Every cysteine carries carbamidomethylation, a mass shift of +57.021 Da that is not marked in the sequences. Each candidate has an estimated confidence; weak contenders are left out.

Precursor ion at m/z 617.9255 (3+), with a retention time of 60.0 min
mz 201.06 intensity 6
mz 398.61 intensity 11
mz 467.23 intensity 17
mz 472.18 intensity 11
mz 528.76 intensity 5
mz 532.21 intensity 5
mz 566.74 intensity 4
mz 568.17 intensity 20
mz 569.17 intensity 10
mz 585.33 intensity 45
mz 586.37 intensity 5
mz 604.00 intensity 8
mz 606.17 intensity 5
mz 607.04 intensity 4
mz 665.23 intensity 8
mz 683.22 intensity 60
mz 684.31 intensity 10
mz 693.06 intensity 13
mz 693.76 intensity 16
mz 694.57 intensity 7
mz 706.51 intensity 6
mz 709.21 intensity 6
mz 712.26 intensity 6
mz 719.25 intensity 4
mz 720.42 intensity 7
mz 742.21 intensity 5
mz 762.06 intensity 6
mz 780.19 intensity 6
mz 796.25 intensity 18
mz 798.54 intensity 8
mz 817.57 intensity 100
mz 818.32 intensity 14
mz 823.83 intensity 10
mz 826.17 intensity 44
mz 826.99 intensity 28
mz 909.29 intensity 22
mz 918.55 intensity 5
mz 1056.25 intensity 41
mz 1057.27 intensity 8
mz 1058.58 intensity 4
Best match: TVMDDFAQ[Deamidated]FLDTCCK
How sure: 0.98
Alternative assignments: none close
Molecular formula: C78H118N18O28S3 | Precursor error: +1.2 ppm | Intensity explained: 58% | Bond coverage: 8 of 14 | Neutral mass: 1850.755 Da
Labelled peaks:
mz 201.06 intensity 6 <b_2>
mz 398.61 intensity 11 <y_6++>
mz 467.23 intensity 17 <y_3>
mz 472.18 intensity 11 <y_7++>
mz 528.76 intensity 5 <b_9++>
mz 532.21 intensity 5 <unknown>
mz 566.74 intensity 4 <unknown>
mz 568.17 intensity 20 <y_4>
mz 569.17 intensity 10 <y_4 isotope>
mz 585.33 intensity 45 <b_10++>
mz 586.37 intensity 5 <unknown>
mz 604.00 intensity 8 <unknown>
mz 606.17 intensity 5 <unknown>
mz 607.04 intensity 4 <unknown>
mz 665.23 intensity 8 <y_5-H2O>
mz 683.22 intensity 60 <y_5>
mz 684.31 intensity 10 <y_5 isotope>
mz 693.06 intensity 13 <unknown>
mz 693.76 intensity 16 <b_12++>
mz 694.57 intensity 7 <unknown>
mz 706.51 intensity 6 <unknown>
mz 709.21 intensity 6 <b_6>
mz 712.26 intensity 6 <unknown>
mz 719.25 intensity 4 <unknown>
mz 720.42 intensity 7 <unknown>
mz 742.21 intensity 5 <unknown>
mz 762.06 intensity 6 <unknown>
mz 780.19 intensity 6 <b_7>
mz 796.25 intensity 18 <y_6>
mz 798.54 intensity 8 <unknown>
mz 817.57 intensity 100 <unknown>
mz 818.32 intensity 14 <unknown>
mz 823.83 intensity 10 <unknown>
mz 826.17 intensity 44 <y_13++>
mz 826.99 intensity 28 <unknown>
mz 909.29 intensity 22 <b_8>
mz 918.55 intensity 5 <unknown>
mz 1056.25 intensity 41 <b_9>
mz 1057.27 intensity 8 <b_9 isotope>
mz 1058.58 intensity 4 <unknown>

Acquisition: Source species: Mus musculus. Part of a tissue atlas of mouse protein expression and phosphorylation across nine tissues. These runs hold brain protein expression profiled by GeLC-MS, with 12 gel slices, and testis phosphoproteome profiled by SCX fractionation and IMAC enrichment, with 12 fractions each injected twice. Recorded for this sample: run type: fraction series; material: testis; extract: phosphopeptides, SCX-IMAC enrichment; fraction: 6. The peptides result from digestion with trypsin. Tandem mass spectra were obtained on LTQ Orbitrap by means of CID fragmentation. Fragment masses are of low resolution, good to about 0.5 m/z.